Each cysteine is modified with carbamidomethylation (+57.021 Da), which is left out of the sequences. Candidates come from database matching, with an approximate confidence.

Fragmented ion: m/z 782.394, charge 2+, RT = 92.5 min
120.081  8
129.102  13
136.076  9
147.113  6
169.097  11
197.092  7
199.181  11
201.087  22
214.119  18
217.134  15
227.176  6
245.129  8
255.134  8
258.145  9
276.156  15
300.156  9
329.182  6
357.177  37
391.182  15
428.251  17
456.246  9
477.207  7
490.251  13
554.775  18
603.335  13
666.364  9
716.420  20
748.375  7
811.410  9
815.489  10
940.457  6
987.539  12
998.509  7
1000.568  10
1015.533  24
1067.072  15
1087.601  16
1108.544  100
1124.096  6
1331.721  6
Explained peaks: 120.081 F immonium; 201.087 b2; 300.156 b3; 329.182 a4; 357.177 b4; 428.251 a5; 456.246 b5; 477.207 y3-NH3; 554.775 y9²⁺; 811.410 y6; 940.457 y7; 1108.544 y9
First choice: AEVGVPAEFGIW(diox)TR (confidence 35%)

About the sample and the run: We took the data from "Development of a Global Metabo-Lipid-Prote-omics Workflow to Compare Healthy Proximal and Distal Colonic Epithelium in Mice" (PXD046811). The material is from Mus musculus. The sample: genotype: wild type; health: healthy. Proteolysis: trypsin. Recorded with HCD fragmentation (instrument: Q Exactive HF-X).